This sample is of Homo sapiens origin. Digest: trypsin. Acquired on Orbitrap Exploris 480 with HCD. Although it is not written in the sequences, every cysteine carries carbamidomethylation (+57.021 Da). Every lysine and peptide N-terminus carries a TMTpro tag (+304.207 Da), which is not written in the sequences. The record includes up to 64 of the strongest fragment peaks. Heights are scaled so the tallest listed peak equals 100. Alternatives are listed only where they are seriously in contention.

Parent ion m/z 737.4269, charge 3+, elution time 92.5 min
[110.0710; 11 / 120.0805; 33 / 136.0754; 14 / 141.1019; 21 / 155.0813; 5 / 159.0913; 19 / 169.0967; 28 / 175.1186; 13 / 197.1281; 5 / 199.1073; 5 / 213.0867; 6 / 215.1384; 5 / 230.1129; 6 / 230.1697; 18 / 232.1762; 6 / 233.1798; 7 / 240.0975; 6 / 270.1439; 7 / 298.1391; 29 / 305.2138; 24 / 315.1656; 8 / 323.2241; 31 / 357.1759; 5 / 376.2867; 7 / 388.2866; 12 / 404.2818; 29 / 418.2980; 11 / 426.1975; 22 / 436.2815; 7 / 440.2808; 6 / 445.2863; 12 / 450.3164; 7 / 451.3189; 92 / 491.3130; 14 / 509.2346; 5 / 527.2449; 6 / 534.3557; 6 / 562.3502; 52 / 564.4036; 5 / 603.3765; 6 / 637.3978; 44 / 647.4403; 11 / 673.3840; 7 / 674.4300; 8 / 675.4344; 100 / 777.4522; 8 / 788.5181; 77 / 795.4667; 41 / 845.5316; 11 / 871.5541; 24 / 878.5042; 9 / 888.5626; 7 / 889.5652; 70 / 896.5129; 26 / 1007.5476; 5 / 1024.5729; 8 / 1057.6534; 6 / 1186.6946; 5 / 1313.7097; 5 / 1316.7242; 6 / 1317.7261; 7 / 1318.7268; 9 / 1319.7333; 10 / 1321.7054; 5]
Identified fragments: b4 675.4344, y1 451.3189, b5 788.5181, b6 889.5652, b3 562.3502, y2 637.3978, y4 795.4667, b1 404.2818, internal-PAE 298.1391, internal-PA 169.0967, y5 896.5129, whole tag 305.2138, b6-H2O 871.5541, internal-PAEQ 426.1975, internal-PA-CO 141.1019, immonium W 159.0913, b2 491.3130, a4 647.4403, y5-H2O 878.5042, y4-H2O 777.4522, y6 1024.5729, internal-TPA 270.1439, a1 376.2867, a3 534.3557, b8 1057.6534, internal-PAEQT 527.2449, internal-QT 230.1129, b9 1186.6946, y9 1321.7054, internal-TP 199.1073, internal-LT 215.1384, internal-LT-H2O 197.1281, y6-NH3 1007.5476
Leading candidate: VSALLTPAEQTGTWK (almost certain, 99%)
Modified residues: only the fixed ones | Chemical formula: C88[13C]14H166N20[15N]4O29 | Calculated mass: 2209.2604 Da | Backbone bonds with an ion: 12 of 14 | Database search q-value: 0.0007 | Species: Homo sapiens | Order not fixed by the main ion series: P7-A8, G12-T13